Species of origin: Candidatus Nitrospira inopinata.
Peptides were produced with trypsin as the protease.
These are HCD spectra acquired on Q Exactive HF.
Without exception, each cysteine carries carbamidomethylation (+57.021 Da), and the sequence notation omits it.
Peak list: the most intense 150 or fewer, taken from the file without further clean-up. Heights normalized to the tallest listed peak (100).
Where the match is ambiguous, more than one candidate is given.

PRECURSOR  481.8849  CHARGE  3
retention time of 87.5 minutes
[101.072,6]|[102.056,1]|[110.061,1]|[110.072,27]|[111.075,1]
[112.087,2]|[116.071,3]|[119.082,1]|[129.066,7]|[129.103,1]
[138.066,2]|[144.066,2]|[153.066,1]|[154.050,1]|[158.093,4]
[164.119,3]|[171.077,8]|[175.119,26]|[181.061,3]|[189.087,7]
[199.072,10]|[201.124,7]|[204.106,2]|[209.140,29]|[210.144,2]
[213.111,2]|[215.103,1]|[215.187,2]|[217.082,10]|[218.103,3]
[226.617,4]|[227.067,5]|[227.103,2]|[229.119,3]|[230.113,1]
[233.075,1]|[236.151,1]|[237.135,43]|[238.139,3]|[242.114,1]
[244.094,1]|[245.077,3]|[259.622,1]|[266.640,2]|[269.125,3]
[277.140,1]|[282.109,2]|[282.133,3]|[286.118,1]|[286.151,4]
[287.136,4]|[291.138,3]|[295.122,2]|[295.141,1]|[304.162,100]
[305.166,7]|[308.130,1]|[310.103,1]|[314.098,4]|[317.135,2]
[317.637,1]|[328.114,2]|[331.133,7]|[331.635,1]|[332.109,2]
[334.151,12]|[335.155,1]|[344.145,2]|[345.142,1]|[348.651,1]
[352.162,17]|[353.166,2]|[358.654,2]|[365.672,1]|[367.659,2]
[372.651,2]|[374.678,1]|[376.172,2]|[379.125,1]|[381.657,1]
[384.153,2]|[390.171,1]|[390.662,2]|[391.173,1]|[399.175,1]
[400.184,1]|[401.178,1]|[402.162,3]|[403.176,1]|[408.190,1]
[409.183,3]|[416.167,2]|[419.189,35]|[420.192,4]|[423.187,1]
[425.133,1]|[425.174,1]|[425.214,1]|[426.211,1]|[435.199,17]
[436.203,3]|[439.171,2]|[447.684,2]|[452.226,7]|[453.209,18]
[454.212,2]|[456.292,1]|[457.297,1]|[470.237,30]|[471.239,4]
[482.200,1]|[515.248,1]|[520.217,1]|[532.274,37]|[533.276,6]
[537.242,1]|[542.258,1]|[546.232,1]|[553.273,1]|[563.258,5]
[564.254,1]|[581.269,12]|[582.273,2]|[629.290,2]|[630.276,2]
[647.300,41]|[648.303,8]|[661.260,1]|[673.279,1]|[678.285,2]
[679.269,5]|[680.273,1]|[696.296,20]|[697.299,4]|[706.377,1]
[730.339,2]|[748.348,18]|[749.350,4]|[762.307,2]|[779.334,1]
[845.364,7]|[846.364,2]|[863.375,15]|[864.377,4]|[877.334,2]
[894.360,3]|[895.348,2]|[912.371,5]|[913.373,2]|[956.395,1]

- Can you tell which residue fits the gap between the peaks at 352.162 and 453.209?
  Spacing 101.047 -> threonine (T), residue mass 101.048.

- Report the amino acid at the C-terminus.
  Arginine (R).

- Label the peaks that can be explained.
  y(1) +R (175.119), y(2) +E (304.162), y(3) +D (419.189), y(4) +L (532.274), y(4)²⁺ (266.640), y(5) +D (647.300), y(6) +T (748.348), y(6)²⁺ (374.678), y(7) +D (863.375), y(10)³⁺ +DTQ (403.176), b(2) +HV (237.135), b(3) +D (352.162), b(4) +T (453.209), b(5) +Q (581.269), b(5)²⁺ (291.138), b(6) +D (696.296), b(6)²⁺ (348.651), b(7)²⁺ +T (399.175), b(8) +D (912.371), y(1)-NH3 (158.093), y(2)-H2O (286.151), y(2)-NH3 (287.136), y(3)-H2O (401.178), y(3)-NH3 (402.162), y(4)-NH3 (515.248), y(5)-H2O (629.290), y(5)-NH3 (630.276), y(6)-H2O (730.339), y(6)-H2O²⁺ (365.672), y(7)-H2O (845.364), y(7)-H2O²⁺ (423.187), b(3)-H2O (334.151), b(4)-H2O (435.199), b(4)-H2O²⁺ (218.103), b(5)-H2O (563.258), b(5)-H2O²⁺ (282.133), b(6)-H2O (678.285), b(6)-NH3 (679.269), b(7)-H2O (779.334), b(7)-H2O²⁺ (390.171), b(7)-NH3²⁺ (390.662), b(8)-H2O (894.360), b(8)-NH3 (895.348), b(8)-H2O²⁺ (447.684), a(2) (209.140), a(4) (425.214), a(5) (553.273), int. DT-CO (189.087), int. DT-H2O (199.072), int. DL-CO (201.124), int. VD (215.103), int. DT (217.082), int. DE-H2O (227.067), int. DL (229.119), int. TQ (230.113), int. QD (244.094), int. DE (245.077), int. DTD-H2O (314.098), int. DTD (332.109), int. DLD (344.145), int. DTQ (345.142), imm Q (101.072), imm E (102.056), imm H (110.072), imm R-NH3 (112.087), imm H M+1 (111.075), a(2) M+1 (210.144), b(2) M+1 (238.139), y(2) M+1 (305.166), b(3)-H2O M+1 (335.155), b(3) M+1 (353.166), y(3) M+1 (420.192), b(4)-H2O M+1 (436.203), b(4) M+1 (454.212), y(4) M+1 (533.276), b(5) M+1 (582.273), y(5) M+1 (648.303), b(6)-NH3 M+1 (680.273), b(6) M+1 (697.299), y(6) M+1 (749.350), y(7)-H2O M+1 (846.364), y(7) M+1 (864.377), b(8) M+1 (913.373)

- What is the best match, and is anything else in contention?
  HVDTQDTDLDER, probability 0.99